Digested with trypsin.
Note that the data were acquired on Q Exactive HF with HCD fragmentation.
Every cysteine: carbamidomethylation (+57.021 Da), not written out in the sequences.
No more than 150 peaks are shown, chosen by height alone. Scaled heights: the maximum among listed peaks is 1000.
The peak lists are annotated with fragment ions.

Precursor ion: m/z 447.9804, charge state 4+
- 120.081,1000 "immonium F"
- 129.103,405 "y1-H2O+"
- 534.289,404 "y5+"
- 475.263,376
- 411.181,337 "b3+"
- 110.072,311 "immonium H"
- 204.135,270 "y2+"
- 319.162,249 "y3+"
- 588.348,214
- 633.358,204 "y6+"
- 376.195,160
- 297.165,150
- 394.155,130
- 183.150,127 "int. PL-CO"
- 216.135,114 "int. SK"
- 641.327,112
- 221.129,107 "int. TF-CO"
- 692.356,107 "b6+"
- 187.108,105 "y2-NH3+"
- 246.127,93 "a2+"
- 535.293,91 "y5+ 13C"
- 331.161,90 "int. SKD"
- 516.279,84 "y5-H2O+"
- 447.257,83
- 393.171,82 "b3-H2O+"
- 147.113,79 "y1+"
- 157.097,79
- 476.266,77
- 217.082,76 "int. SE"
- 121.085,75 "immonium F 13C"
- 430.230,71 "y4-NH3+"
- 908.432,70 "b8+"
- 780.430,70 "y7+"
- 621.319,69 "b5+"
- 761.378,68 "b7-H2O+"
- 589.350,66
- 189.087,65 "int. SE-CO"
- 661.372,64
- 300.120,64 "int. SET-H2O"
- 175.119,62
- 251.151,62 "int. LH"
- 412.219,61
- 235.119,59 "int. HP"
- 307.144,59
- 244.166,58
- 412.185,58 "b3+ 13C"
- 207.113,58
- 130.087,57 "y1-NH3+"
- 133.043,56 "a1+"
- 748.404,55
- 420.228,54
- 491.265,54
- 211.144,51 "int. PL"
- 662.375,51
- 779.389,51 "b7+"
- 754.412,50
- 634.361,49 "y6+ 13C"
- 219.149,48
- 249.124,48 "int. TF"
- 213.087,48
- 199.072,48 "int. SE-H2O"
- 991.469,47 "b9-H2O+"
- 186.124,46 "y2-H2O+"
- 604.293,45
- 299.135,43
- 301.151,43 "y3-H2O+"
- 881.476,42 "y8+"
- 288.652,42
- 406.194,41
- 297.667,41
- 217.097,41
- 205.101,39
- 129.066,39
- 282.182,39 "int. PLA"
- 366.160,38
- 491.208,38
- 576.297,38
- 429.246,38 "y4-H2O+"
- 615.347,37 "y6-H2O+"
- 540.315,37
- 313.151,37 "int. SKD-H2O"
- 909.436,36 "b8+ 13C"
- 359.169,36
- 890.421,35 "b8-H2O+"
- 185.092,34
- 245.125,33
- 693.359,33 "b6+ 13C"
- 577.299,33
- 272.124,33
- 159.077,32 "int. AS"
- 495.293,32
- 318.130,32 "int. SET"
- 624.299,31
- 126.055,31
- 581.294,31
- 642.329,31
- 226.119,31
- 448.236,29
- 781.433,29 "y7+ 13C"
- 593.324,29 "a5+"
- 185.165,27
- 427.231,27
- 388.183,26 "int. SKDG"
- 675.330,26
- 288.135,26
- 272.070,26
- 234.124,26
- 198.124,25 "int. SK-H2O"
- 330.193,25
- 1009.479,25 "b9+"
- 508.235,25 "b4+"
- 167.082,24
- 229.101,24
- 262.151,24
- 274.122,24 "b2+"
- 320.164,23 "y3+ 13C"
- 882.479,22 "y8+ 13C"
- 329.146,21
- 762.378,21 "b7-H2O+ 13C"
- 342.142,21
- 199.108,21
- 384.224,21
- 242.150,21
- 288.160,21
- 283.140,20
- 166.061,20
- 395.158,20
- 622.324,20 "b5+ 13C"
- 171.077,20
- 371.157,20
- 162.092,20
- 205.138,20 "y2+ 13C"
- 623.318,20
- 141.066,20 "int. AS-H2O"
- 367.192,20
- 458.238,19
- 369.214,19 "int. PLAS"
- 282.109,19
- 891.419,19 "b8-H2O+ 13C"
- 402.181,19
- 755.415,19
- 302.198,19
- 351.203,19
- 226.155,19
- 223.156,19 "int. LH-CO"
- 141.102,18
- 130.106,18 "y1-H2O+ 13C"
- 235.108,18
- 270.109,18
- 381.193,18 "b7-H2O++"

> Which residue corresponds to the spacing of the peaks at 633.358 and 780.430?
Spacing 147.072 -> phenylalanine (F), residue mass 147.068.

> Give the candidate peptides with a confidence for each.
CLHPLASETFVSKDGK (0.99)

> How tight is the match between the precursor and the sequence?
Calculated m/z: 447.9792; error: +2.7 ppm.